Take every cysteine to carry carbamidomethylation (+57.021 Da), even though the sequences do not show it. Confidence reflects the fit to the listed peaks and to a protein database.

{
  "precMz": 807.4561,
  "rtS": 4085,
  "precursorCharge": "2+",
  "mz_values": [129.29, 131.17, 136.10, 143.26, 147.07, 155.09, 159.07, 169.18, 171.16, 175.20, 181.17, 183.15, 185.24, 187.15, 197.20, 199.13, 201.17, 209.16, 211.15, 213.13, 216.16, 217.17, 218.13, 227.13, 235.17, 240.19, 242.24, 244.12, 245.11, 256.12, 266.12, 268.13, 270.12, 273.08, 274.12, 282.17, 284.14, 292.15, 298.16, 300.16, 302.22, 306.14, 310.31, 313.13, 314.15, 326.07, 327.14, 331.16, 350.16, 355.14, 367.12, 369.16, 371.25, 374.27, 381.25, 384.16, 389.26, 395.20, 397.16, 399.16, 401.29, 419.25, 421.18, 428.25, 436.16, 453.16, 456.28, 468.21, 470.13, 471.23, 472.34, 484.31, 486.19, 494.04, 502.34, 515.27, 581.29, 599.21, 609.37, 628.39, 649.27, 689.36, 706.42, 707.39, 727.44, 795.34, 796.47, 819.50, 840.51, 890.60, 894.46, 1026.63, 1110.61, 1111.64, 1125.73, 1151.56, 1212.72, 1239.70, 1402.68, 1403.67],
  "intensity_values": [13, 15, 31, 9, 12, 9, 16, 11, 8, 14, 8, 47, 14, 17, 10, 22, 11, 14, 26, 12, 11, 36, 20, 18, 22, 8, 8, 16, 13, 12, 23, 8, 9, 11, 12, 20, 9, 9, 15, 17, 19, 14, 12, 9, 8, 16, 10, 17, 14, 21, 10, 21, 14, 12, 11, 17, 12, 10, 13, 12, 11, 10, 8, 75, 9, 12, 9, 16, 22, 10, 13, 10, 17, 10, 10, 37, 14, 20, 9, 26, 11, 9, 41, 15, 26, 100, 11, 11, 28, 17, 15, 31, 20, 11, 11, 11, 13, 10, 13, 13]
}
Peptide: SAGGESVSVLVLSPLAK
Reliability: 99%
Other possibilities: nothing close
Chemical formula: C71H124N18O24; From protein: Liver carboxylesterase 1 (CES1, P23141); Specificity: one end was not made by the enzyme; Order not fixed by the main ion series: S1-A2, S8-V9
Ions assigned: {"y1": 147.07, "b2": 159.07, "b3": 216.16, "y2": 218.13, "b4": 273.08, "y3": 331.16, "b5-H2O": 384.16, "y4": 428.25, "y5": 515.27, "y6": 628.39, "y7": 727.44, "y8": 840.51, "y10": 1026.63, "y11": 1125.73, "y12": 1212.72}

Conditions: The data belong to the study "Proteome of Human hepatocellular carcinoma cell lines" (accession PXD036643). Source species: Homo sapiens. Sample details: run type: fraction series; strain: HCCLM3; material: cultured cells; health: hepatocellular carcinoma; medium: DMEM with 10% fetal bovine serum; extract: whole-cell lysate tryptic peptides, high-pH reversed-phase fractionated; fraction: 6. Protease used: trypsin. Fragmentation: HCD; instrument: Q Exactive HF. Fragments were measured at unit resolution, so match them within 0.5 m/z.